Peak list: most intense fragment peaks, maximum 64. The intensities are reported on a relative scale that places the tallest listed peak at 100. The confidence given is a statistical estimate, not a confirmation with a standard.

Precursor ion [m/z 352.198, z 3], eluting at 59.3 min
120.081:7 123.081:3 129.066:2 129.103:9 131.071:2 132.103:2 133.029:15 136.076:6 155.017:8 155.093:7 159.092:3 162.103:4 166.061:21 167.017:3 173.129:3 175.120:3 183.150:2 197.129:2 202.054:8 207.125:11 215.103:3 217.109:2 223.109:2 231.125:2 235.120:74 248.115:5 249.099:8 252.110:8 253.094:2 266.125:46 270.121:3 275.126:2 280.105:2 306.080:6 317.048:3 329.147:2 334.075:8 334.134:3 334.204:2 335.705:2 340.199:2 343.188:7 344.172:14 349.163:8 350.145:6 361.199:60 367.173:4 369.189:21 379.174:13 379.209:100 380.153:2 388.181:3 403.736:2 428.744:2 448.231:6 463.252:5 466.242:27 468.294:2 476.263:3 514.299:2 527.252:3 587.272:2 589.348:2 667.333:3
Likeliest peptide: HQLPLPHNV (firm)
Mods: none
Molecular formula: C48H75N15O12
Matched intensity: 63%
Backbone bonds with an ion: 5 of 8
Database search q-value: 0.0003
Taxon: Homo sapiens
Ions assigned:
120.081 7 ?
123.081 3 ?
129.066 2 ?
129.103 9 ?
131.071 2 ?
132.103 2 ?
133.029 15 ?
136.076 6 ?
155.017 8 ?
155.093 7 ?
159.092 3 ?
162.103 4 ?
166.061 21 ?
167.017 3 ?
173.129 3 ?
175.120 3 ?
183.150 2 ?
197.129 2 ?
202.054 8 ?
207.125 11 internal PH-CO
215.103 3 y2-NH3
217.109 2 ?
223.109 2 ?
231.125 2 ?
235.120 74 internal PH
248.115 5 b2-H2O
249.099 8 b2-NH3
252.110 8 internal HN
253.094 2 ?
266.125 46 b2
270.121 3 ?
275.126 2 ?
280.105 2 ?
306.080 6 ?
317.048 3 ?
329.147 2 ?
334.075 8 ?
334.134 3 ?
334.204 2 ?
335.705 2 ?
340.199 2 ?
343.188 7 ?
344.172 14 ?
349.163 8 internal PHN
350.145 6 ?
361.199 60 b3-H2O
367.173 4 ?
369.189 21 y3
379.174 13 ?
379.209 100 b3
380.153 2 ?
388.181 3 ?
403.736 2 ?
428.744 2 ?
448.231 6 y4-H2O
463.252 5 ?
466.242 27 y4
468.294 2 ?
476.263 3 b4
514.299 2 ?
527.252 3 ?
587.272 2 ?
589.348 2 b5
667.333 3 ?

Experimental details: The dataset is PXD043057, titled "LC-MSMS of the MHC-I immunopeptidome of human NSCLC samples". Material from Homo sapiens was analysed. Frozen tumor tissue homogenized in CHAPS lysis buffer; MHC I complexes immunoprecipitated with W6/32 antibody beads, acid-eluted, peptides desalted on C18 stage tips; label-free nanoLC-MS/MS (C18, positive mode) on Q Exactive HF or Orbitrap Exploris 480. The sample: material: lung tumor tissue; clinical group: non-small cell lung carcinoma; extract: MHC class I immunoprecipitation (W6/32), eluted peptides. A protease was not used on the sample before the peptides were measured.